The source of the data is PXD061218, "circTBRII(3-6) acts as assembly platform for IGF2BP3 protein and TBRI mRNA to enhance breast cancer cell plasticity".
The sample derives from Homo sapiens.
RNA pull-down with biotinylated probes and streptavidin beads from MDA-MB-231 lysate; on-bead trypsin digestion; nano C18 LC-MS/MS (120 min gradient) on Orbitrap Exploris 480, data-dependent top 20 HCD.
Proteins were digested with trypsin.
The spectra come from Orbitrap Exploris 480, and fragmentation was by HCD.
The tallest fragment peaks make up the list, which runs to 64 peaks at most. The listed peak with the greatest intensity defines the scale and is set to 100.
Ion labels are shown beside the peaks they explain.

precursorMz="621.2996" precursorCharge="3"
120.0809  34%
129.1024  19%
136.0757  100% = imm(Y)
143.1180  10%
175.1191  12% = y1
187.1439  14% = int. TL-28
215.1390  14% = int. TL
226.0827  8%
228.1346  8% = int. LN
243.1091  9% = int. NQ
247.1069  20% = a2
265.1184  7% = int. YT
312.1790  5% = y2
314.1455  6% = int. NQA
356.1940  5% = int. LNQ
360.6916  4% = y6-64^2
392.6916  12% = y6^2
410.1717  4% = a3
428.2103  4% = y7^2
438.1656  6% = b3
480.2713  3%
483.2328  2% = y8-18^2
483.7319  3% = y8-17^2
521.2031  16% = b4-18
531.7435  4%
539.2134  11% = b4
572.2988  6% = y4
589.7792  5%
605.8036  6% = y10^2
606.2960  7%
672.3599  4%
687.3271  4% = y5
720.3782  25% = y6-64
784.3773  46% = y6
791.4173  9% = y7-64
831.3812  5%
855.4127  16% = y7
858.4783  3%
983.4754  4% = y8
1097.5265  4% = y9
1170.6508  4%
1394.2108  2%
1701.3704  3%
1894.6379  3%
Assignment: (pyro)-QYYTLLNQAPDM(ox)LHR
Probability correct: 0.99
Other possibilities: n/a
Modified residues: cyclisation to pyroglutamate on the N-terminus and oxidation on M12 | Chemical formula: C83H124N22O25S | Calculated monoisotopic mass: 1860.8829 Da | Precursor error: -3.2 ppm | Explained intensity: 77% | Protein match: Ras GTPase-activating protein-binding protein 1 (G3BP1, Q13283) | Residues: 18-32 | Organism: Homo sapiens | Residues whose order the peaks leave open: Q1-Y3, M12-L13